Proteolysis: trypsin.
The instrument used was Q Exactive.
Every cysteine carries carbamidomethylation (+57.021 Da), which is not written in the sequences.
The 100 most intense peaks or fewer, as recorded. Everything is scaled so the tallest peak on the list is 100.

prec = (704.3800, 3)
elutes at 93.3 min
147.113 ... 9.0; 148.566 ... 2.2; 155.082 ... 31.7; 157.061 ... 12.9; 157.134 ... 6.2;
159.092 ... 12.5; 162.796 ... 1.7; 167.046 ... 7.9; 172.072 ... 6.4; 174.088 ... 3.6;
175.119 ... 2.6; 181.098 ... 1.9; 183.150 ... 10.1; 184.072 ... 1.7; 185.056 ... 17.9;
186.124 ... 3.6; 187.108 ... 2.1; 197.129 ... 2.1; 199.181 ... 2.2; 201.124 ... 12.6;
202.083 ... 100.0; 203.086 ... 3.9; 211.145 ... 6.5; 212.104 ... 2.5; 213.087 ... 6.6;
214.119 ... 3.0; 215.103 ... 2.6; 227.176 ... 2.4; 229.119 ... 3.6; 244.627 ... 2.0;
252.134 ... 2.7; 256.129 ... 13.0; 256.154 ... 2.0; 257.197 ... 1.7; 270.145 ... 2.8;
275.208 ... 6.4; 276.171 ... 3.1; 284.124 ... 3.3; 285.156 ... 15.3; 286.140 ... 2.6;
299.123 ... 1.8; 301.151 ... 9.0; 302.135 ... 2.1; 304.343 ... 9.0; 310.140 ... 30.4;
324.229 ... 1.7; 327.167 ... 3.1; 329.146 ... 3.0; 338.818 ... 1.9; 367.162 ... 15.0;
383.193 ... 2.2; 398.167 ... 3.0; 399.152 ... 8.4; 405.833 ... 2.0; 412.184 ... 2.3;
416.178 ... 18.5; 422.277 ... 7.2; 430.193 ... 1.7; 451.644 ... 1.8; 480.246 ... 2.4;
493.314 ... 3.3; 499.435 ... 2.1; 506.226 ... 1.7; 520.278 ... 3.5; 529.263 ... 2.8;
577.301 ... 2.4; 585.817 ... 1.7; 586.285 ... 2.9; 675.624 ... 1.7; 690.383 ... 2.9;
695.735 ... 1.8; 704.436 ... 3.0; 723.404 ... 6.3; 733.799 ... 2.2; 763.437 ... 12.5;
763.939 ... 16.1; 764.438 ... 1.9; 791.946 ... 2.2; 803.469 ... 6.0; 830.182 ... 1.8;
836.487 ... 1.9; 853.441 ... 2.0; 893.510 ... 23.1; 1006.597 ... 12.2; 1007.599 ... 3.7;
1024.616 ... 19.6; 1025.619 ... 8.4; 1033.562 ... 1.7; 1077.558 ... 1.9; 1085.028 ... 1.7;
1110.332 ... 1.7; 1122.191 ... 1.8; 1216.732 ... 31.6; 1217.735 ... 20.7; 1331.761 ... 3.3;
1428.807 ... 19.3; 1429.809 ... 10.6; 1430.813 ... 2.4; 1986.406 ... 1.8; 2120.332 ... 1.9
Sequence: SNVDLGPPDPILGITEAFKK 90%
Chemical formula: C96H155N23O30
Error: -6.1 ppm
Matched intensity: 73%
Bonds covered: 16 of 19
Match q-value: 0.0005
Peptide ends: one end was not made by the enzyme
Order not shown by the fragments: S1-N2, P10-I11, T15-E16
Peak labels:
147.113 y1
155.082 GP internal
174.088 a2
183.150 PI-CO internal
184.072 b2-H2O
185.056 b2-NH3
186.124 NV-CO internal
187.108 VD-CO internal
199.181 IL-CO internal
201.124 DL-CO internal
202.083 b2
203.086 b2 13C
211.145 PI internal
213.087 PD internal
214.119 NV internal
215.103 VD internal
227.176 IL internal
229.119 DL internal
252.134 GPP internal
257.197 y2-H2O
275.208 y2
276.171 FK internal
284.124 b3-NH3
286.140 DLG internal
301.151 b3
302.135 TEA internal
310.140 PPD internal
324.229 PIL internal
329.146 NVD internal
367.162 GPPD internal
383.193 DLGP internal
398.167 b4-H2O
399.152 b4-NH3
416.178 b4
422.277 y3
493.314 y4
520.278 PPDPI internal
529.263 b5
586.285 b6
723.404 y6
763.437 y14++
763.939 y14++ 13C
764.438 y14++ 13C2
791.946 y15++
836.487 y7
893.510 y8
1006.597 y9
1007.599 y9 13C
1216.732 y11
1217.735 y11 13C
1331.761 y12
1428.807 y13
1429.809 y13 13C
1430.813 y13 13C2